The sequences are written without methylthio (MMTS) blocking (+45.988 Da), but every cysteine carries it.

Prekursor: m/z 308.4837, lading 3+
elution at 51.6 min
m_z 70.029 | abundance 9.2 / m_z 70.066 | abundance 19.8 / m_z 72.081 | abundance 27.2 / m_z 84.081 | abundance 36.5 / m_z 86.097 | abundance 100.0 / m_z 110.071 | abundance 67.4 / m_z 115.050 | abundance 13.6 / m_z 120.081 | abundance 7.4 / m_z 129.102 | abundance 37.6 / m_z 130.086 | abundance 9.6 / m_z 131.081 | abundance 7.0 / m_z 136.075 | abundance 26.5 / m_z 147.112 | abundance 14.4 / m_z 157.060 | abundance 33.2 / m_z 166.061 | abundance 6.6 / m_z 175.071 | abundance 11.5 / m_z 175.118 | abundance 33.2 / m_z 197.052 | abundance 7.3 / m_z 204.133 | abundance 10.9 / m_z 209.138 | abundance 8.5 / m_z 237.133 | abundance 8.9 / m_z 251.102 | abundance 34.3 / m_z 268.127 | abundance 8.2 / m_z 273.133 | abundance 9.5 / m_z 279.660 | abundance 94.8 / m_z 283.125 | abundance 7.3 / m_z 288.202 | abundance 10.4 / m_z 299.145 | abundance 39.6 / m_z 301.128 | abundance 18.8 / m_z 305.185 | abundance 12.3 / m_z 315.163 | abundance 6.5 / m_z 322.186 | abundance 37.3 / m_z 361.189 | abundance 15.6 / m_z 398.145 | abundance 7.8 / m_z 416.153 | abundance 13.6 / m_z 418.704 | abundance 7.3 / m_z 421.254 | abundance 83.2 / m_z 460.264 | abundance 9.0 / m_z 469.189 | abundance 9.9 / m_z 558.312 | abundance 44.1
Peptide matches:
1. SDYHVFR (0.99)
Modified residues: none; Elemental formula: C42H58N12O12; Calculated mass: 922.4297 Da; Mass error: -0.5 ppm; Explained intensity: 53%; Cleavages seen: 6 of 6; From protein: Eukaryotic translation initiation factor 4E (CDC33, P07260); Residues: 91-97; Taxon: Saccharomyces cerevisiae; Order not fixed by the main ion series: none
Assigned peaks: V immonium (72.081) | H immonium (110.071) | F immonium (120.081) | Y immonium (136.075) | a2 (175.071) | y1 (175.118) | internal HV-CO (209.138) | internal HV (237.133) | internal YH-CO (273.133) | y4(2+) (279.660) | internal YH (301.128) | y2 (322.186) | y5(2+) (361.189) | internal DYH (416.153) | y6(2+) (418.704) | y3 (421.254) | y4 (558.312)

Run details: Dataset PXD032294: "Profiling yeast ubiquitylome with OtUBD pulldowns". Taxonomy: Saccharomyces cerevisiae. For digestion, trypsin was used. Mass spectrometer: Q Exactive.